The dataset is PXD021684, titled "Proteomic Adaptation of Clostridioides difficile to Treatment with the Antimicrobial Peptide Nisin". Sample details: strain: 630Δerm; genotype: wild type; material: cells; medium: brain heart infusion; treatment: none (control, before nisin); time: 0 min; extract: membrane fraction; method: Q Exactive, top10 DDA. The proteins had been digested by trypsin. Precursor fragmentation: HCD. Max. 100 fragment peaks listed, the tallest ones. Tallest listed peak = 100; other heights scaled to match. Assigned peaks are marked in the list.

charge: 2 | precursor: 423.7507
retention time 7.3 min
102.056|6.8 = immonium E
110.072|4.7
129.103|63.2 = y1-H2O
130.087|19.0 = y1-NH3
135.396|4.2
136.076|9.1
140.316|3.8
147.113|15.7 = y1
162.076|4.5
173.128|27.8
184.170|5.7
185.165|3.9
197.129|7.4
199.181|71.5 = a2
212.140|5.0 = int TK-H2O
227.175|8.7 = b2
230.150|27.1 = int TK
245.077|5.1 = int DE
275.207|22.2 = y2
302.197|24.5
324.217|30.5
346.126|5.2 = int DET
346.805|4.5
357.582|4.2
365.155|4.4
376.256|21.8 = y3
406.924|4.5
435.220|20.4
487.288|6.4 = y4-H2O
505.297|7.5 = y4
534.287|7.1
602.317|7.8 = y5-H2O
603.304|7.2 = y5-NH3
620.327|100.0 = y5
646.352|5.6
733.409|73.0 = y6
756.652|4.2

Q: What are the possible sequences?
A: LLDETKK - 99%

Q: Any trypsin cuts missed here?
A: 1; cleavage was missed after K6.